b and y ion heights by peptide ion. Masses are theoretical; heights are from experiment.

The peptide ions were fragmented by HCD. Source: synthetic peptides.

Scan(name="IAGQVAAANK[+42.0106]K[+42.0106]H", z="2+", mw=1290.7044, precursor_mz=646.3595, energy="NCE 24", ms2=[(156.077,70,"y1"),(185.128,150,"b2"),(242.150,30,"b3"),(326.182,80,"y2"),(370.208,270,"b4"),(461.759,40,"y8++"),(469.277,280,"b5"),(496.288,70,"y3"),(525.788,40,"y9++"),(540.314,120,"b6"),(554.299,160,"y10++"),(589.817,70,"y11++"),(610.331,220,"y4"),(611.351,130,"b7"),(681.368,380,"y5"),(682.388,130,"b8"),(752.405,509,"y6"),(796.431,10,"b9"),(823.442,999,"y7"),(922.510,420,"y8"),(966.537,20,"b10"),(1050.569,20,"y9"),(1107.591,110,"y10"),(1136.642,30,"b11"),(1178.628,30,"y11")])

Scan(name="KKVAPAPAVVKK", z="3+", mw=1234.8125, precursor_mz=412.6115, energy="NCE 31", ms2=[(129.102,999,"b2++"),(147.113,120,"y1"),(237.176,10,"y4++"),(257.197,80,"b2"),(262.681,100,"b5++"),(275.208,120,"y2"),(298.200,180,"b6++"),(321.221,609,"y6++"),(346.726,70,"b7++"),(356.266,30,"b3"),(374.276,100,"y3"),(382.245,30,"b8++"),(405.266,70,"y8++"),(427.303,100,"b4"),(431.779,10,"b9++"),(473.345,130,"y4"),(481.313,30,"b10++"),(524.355,50,"b5"),(544.382,240,"y5"),(554.366,30,"y11++"),(595.393,310,"b6"),(641.434,500,"y6"),(712.472,70,"y7"),(763.482,20,"b8"),(809.524,20,"y8"),(880.561,10,"y9")])

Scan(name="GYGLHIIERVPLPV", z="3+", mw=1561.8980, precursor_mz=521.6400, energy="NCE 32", ms2=[(215.139,999,"y2"),(221.092,40,"b2"),(278.114,70,"b3"),(391.198,10,"b4"),(520.288,170,"b9++"),(528.257,80,"b5"),(569.822,320,"b10++"),(586.861,40,"y10++"),(618.348,400,"b11++"),(641.341,50,"b6"),(671.914,40,"y12++"),(674.890,759,"b12++"),(680.445,40,"y6"),(723.417,10,"b13++"),(754.425,10,"b7"),(809.488,20,"y7"),(922.572,40,"y8"),(1035.656,30,"y9"),(1138.637,20,"b10")])

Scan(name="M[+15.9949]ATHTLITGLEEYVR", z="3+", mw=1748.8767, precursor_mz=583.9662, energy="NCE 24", ms2=[(175.119,130,"y1"),(219.080,20,"b2"),(274.187,80,"y2"),(279.621,30,"b5++"),(336.163,140,"b6++"),(348.172,50,"y5++"),(392.705,90,"b7++"),(404.714,120,"y6++"),(433.224,50,"y7++"),(437.251,230,"y3"),(443.229,210,"b8++"),(457.186,20,"b4"),(471.739,160,"b9++"),(483.748,270,"y8++"),(528.281,70,"b10++"),(540.290,20,"y9++"),(558.234,60,"b5"),(566.293,549,"y4"),(592.803,50,"b11++"),(657.324,30,"b12++"),(671.318,480,"b6"),(695.336,999,"y5"),(784.402,440,"b7"),(808.420,190,"y6"),(865.441,490,"y7"),(885.450,120,"b8"),(942.471,390,"b9"),(966.489,410,"y8"),(1055.555,90,"b10"),(1079.573,40,"y9")])

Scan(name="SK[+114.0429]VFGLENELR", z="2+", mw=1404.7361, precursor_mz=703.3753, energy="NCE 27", ms2=[(175.119,40,"y1"),(288.203,60,"y2"),(330.177,250,"b2"),(417.246,30,"y3"),(429.246,400,"b3"),(531.289,80,"y4"),(576.314,130,"b4"),(633.336,30,"b5"),(659.859,40,"y10++"),(660.331,180,"y5"),(746.420,50,"b6"),(773.415,80,"y6"),(830.437,529,"y7"),(875.462,20,"b7"),(977.505,999,"y8"),(1076.573,859,"y9"),(1118.548,20,"b9"),(1231.632,20,"b10")])

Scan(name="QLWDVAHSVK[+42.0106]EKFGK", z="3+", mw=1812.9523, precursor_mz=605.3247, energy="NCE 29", ms2=[(147.113,90,"y1"),(204.134,100,"y2"),(242.150,130,"b2"),(351.203,110,"y3"),(389.727,30,"y6++"),(479.298,80,"y4"),(482.777,30,"y8++"),(551.306,250,"y9++"),(586.825,410,"y10++"),(608.340,100,"y5"),(636.359,380,"y11++"),(693.872,819,"y12++"),(713.362,30,"b6"),(786.912,999,"y13++"),(834.431,30,"b14++"),(843.454,100,"y14++"),(877.514,80,"y7"),(964.546,190,"y8"),(1101.605,30,"y9")])